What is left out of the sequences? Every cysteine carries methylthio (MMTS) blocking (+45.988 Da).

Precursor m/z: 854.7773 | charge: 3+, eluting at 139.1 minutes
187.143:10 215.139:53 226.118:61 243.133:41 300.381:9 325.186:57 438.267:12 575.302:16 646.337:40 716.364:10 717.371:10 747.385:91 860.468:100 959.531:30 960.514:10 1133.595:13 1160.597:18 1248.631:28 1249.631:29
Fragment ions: y5 = 575.302; y6 = 646.337; y7 = 747.385; y8 = 860.468; y9 = 959.531; y11 = 1133.595; y12 = 1248.631; y21++ = 1160.597; b2 = 243.133; a2 = 215.139; int(PQ) = 226.118; int(PQV) = 325.186; int(PQVL) = 438.267; y12 13C = 1249.631
Peptide call: IEPQVLYDKEVDSSVITAADELK, probability 0.90
Modified residues: none | Elemental formula: C113H184N26O41 | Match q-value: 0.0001 | Species: Saccharomyces cerevisiae | Measured neutral mass: 2561.310 Da

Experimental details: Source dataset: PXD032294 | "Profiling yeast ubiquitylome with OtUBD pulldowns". Sample origin: Saccharomyces cerevisiae. Yeast grown in YPD to mid-log phase and lysed by cryogrinding with NEM. Lysate was native or urea-denatured, then pulled down with OtUBD or control resin and eluted with glycine pH 2.5. Proteins were MMTS-alkylated, trypsin-digested and analysed by LC-MS/MS on a Q Exactive. Experimental condition: material: whole cell lysate, affinity pulldown eluate; medium: YPD; time: mid-exponential phase. The enzyme used for digestion was trypsin. Measurements were performed with Q Exactive as the instrument.